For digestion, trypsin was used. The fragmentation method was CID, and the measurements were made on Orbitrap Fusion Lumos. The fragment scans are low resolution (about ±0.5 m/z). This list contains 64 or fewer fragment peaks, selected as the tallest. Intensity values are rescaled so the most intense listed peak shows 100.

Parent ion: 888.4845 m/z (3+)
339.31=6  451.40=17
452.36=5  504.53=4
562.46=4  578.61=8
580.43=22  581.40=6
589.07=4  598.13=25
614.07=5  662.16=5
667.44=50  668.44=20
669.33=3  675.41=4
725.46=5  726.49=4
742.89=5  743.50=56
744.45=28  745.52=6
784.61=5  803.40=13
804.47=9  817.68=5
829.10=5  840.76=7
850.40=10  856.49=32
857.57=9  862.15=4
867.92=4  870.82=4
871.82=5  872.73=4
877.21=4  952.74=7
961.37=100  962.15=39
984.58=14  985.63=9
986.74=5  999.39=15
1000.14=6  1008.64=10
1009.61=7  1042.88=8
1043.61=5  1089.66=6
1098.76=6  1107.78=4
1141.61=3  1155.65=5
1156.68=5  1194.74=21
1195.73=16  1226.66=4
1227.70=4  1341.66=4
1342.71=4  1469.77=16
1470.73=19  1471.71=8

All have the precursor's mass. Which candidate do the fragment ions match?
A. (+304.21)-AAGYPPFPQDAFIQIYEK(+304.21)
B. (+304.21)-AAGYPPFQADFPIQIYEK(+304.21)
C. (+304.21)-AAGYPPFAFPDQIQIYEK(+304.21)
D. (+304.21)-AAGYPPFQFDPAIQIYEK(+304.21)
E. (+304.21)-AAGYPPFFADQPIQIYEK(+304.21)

(+304.21)-AAGYPPFFADQPIQIYEK(+304.21), choice E.

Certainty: very strong, 99%
Annotated peaks:
m/z 451.40: y1
m/z 580.43: y2
m/z 743.50: y3
m/z 856.49: y4
m/z 984.58: y5
m/z 1194.74: y7
m/z 598.13: y7++
m/z 999.39: y14++
m/z 667.44: b4
m/z 1008.64: b7
m/z 1155.65: b8
m/z 578.61: b8++
m/z 1226.66: b9
m/z 614.07: b9++
m/z 1341.66: b10
m/z 1469.77: b11
m/z 961.37: b15++
m/z 1042.88: b16++
m/z 562.46: y2-H2O
m/z 725.46: y3-H2O
m/z 452.36: y1 isotope
m/z 581.40: y2 isotope
m/z 668.44: b4 isotope
m/z 744.45: y3 isotope
m/z 857.57: y4 isotope
m/z 985.63: y5 isotope
m/z 1009.61: b7 isotope
m/z 1195.73: y7 isotope